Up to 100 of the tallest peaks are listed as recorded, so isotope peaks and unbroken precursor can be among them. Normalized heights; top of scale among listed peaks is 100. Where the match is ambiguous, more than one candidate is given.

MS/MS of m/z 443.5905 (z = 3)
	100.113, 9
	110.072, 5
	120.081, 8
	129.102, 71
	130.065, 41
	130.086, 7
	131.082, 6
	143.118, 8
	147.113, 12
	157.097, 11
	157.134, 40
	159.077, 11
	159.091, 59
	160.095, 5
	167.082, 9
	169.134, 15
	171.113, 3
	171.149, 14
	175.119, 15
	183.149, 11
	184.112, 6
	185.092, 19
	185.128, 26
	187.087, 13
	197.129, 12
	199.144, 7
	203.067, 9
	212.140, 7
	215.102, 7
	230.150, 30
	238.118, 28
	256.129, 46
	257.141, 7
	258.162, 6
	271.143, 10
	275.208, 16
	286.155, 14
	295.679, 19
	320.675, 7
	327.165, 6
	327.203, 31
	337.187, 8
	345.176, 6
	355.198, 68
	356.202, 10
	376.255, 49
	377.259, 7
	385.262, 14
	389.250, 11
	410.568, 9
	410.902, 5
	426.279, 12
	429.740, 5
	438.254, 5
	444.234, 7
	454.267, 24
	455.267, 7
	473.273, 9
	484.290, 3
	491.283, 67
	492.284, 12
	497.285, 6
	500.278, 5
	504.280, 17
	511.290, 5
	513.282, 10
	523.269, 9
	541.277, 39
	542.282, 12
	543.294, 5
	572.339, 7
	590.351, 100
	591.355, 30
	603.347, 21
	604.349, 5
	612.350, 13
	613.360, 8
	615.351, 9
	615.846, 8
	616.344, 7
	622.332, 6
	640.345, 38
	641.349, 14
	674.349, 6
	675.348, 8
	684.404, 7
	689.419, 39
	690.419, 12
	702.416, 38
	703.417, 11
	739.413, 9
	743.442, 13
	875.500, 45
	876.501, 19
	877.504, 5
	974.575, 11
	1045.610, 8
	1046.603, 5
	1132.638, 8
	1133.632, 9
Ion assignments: y1-H2O+ at 129.102 | y1-NH3+ at 130.086 | int SA-CO at 131.082 | int AV-CO at 143.118 | y1+ at 147.113 | int PS-CO at 157.097 | int SA at 159.077 | imm(W) at 159.091 | imm(W) M+1 at 160.095 | int PS-H2O at 167.082 | a2+ at 169.134 | int AV at 171.113 | int VV-CO at 171.149 | int PS at 185.092 | b2+ at 197.129 | int VV at 199.144 | int TK-H2O at 212.140 | int VD at 215.102 | int TK at 230.150 | int PSA-H2O at 238.118 | int PSA at 256.129 | int VW-CO at 258.162 | y2+ at 275.208 | int VW at 286.155 | y5++ at 295.679 | int DTK-H2O at 327.165 | a4+ at 327.203 | b4-H2O+ at 337.187 | int DTK at 345.176 | b4+ at 355.198 | b4+ M+1 at 356.202 | y3+ at 376.255 | y3+ M+1 at 377.259 | y11+++ at 410.568 | y11+++ M+1 at 410.902 | y7-NH3++ at 429.740 | y7++ at 438.254 | b5+ at 454.267 | b5+ M+1 at 455.267 | y4-H2O+ at 473.273 | int VWVV at 484.290 | y4+ at 491.283 | y4+ M+1 at 492.284 | int PSAVW at 541.277 | int PSAVW M+1 at 542.282 | y5-H2O+ at 572.339 | y5+ at 590.351 | y5+ M+1 at 591.355 | a6+ at 612.350 | y11++ at 615.351 | b6-H2O+ at 622.332 | b6+ at 640.345 | b6+ M+1 at 641.349 | y6+ at 689.419 | y6+ M+1 at 690.419 | b7+ at 739.413 | y7+ at 875.500 | y7+ M+1 at 876.501 | y7+ M+2 at 877.504 | y8+ at 974.575 | y9+ at 1045.610 | y10+ at 1132.638 | y10+ M+1 at 1133.632
Putative peptide: VPSAVWVVDTKK 0.99
Mods: none; Calculated monoisotopic mass: 1327.7500 Da; Mass error: -0.2 ppm; Backbone bonds with an ion: 11 of 11; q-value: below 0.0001; From protein: Small ribosomal subunit protein uS2 (rpsB, Q0RDQ4); Observed mass: 1327.750 Da; Order not shown by the fragments: none

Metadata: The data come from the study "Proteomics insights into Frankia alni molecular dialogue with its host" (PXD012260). The specimen is from Frankia alni ACN14a. Recorded for this sample: strain: ACN14a. For digestion, trypsin was used. Instrument of acquisition: Q Exactive.